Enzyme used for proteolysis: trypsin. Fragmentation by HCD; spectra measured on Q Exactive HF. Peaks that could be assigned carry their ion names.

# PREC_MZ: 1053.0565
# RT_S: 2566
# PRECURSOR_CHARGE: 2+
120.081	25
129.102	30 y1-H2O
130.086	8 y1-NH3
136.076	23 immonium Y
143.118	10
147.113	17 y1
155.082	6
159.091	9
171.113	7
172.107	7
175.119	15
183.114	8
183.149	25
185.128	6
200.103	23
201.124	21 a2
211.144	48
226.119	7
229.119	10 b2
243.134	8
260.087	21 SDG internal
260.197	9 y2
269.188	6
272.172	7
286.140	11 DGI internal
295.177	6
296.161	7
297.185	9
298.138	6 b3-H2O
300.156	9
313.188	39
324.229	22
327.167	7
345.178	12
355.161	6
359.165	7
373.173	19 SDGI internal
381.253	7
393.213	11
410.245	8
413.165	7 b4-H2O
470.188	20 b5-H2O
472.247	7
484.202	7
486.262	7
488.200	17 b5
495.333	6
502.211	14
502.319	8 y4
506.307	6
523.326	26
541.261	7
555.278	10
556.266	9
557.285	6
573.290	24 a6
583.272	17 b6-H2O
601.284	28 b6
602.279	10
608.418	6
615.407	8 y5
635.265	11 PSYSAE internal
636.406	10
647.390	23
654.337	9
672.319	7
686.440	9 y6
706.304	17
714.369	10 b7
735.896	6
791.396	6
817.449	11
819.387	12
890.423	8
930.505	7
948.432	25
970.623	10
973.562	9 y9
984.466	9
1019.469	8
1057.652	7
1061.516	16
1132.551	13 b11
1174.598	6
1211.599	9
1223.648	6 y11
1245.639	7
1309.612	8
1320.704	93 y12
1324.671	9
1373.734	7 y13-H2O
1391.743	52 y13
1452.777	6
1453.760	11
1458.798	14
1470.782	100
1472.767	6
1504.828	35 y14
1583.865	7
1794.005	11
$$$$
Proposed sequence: EVSDGIIAPSYSAEALEILK (confident)
Modifications: none
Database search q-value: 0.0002
Precursor neutral mass: 2104.098 Da
Order taken from the database: E1-V2, S3-G5, S10-Y11, S12-E14, E17-I18